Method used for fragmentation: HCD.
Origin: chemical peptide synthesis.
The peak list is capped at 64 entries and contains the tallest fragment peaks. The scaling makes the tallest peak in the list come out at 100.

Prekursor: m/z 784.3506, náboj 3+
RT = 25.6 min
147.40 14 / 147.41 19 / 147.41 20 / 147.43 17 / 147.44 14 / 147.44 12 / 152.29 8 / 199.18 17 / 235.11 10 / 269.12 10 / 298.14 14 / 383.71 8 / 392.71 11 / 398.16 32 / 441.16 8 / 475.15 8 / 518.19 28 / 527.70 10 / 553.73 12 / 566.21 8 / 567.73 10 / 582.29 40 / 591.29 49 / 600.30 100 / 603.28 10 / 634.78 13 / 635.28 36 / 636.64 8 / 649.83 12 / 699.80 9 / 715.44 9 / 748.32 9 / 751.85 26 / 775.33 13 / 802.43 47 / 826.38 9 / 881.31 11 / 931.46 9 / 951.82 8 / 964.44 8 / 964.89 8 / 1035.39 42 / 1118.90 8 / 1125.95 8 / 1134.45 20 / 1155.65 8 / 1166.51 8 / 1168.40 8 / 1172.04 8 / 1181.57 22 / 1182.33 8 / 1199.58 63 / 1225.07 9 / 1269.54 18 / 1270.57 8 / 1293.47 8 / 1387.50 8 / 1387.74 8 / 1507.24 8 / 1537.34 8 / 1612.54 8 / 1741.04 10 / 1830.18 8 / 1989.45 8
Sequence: FSDSEDEAATVPGNEPTTASTPK
ID confidence: 90%
Modified residues: none | Monoisotopic mass: 2350.0448 Da | Error: -6.3 ppm | Matched intensity: 43% | Backbone bonds with an ion: 7 of 22 | Neutral mass: 2350.030 Da
Fragment assignments:
y8 802.43
y9 931.46
y12 1199.58
y12(2+) 600.30
y13(2+) 649.83
b2 235.11
b5 566.21
b8 881.31
y8-18(2+) 392.71
y12-18 1181.57
y12-18(2+) 591.29
b10-18 1035.39
b11-18 1134.45
internal-PGN 269.12
internal-PGNE 398.16